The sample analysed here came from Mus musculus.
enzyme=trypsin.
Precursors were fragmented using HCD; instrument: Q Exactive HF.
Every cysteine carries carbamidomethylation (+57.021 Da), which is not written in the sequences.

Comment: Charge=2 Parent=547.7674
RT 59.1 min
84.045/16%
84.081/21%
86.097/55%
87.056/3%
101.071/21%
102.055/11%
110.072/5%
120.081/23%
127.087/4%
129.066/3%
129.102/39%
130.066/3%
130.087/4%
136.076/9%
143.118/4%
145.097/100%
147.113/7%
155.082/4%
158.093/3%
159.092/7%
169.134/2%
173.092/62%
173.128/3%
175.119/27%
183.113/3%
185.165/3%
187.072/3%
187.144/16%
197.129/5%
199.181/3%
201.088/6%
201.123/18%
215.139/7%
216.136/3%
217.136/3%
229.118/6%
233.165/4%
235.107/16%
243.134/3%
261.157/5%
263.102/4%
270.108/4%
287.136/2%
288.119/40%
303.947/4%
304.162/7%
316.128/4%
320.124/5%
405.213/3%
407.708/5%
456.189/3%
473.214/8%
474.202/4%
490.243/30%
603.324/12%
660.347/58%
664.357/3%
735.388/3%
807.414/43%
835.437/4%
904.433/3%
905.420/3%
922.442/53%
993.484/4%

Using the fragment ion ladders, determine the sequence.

Precursor m/z = 547.7674, charge = 2+, neutral mass = 1093.520 Da.

From a start of water plus a proton (19.018), the y ions read from the C-terminal end:
y1 175.119: +156.101 = R
y2 304.162: +129.043 = E
y3 490.243: +186.081 = W
y4 603.324: +113.081 = L/I
y5 660.347: +57.023 = G
y6 807.414: +147.067 = F
y7 922.442: +115.028 = D
y8 993.484: +71.042 = A
Spacing between the final y ion and MH+: 101.04 = T

We read the b series from the N-terminus, starting from a proton (1.007):
b2 173.092: +172.085 = tentatively A + T, order unknown
b3 288.119: +115.027 = D

Sequence matched: TADFGIWER (theoretical mass 1093.519 Da). Telling L from I takes more than these masses.

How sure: confident, 99%
Assignments:
* 84.045 = imm E-18
* 86.097 = imm L/I
* 102.055 = imm E
* 120.081 = imm F
* 145.097 = a2
* 155.082 = b2-18
* 158.093 = y1-17
* 159.092 = imm W
* 173.092 = b2
* 175.119 = y1
* 187.072 = int(AD)
* 235.107 = int(DF-28)
* 263.102 = int(DF)
* 270.108 = b3-18
* 287.136 = y2-17
* 288.119 = b3
* 304.162 = y2
* 316.128 = int(WE)
* 320.124 = int(DFG)
* 473.214 = y3-17
* 474.202 = b5-18
* 490.243 = y3
* 603.324 = y4
* 660.347 = y5
* 807.414 = y6
* 904.433 = y7-18
* 905.420 = y7-17
* 922.442 = y7
* 993.484 = y8